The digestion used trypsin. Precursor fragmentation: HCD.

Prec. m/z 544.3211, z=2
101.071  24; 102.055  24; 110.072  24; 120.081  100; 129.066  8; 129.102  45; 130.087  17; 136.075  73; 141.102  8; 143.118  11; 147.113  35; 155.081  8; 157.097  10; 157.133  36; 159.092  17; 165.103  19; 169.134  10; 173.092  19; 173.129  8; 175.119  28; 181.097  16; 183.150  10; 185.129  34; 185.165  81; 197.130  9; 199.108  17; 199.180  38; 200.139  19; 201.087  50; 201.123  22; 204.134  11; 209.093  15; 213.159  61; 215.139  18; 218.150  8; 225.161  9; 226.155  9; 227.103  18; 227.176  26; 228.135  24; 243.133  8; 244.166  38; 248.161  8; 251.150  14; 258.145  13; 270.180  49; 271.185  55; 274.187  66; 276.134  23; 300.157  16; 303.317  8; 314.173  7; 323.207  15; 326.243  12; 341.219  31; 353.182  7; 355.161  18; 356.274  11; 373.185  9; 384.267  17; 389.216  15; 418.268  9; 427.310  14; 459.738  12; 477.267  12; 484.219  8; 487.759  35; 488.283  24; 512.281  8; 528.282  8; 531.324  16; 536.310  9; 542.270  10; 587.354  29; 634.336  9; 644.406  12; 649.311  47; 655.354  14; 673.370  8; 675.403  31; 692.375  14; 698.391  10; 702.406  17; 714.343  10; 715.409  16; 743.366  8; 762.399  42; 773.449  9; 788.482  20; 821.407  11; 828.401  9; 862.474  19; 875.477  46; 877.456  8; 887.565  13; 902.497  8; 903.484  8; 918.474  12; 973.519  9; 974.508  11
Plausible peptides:
#1 LVLLGDSSVGK - 98%
Formula: C48H86N12O16 | Monoisotopic mass: 1086.6285 Da | Precursor error: -0.8 ppm | Share of listed intensity explained: 20% | Bond coverage: 6 of 10 | Residues the ladder does not order: L1-V2, G5-D6, S7-V9
Interpreted peaks:
m/z 129.102: y1-H2O
m/z 130.087: y1-NH3
m/z 147.113: y1
m/z 185.165: a2
m/z 204.134: y2
m/z 213.159: b2
m/z 326.243: b3
m/z 477.267: y5
m/z 649.311: y7
m/z 762.399: y8
m/z 875.477: y9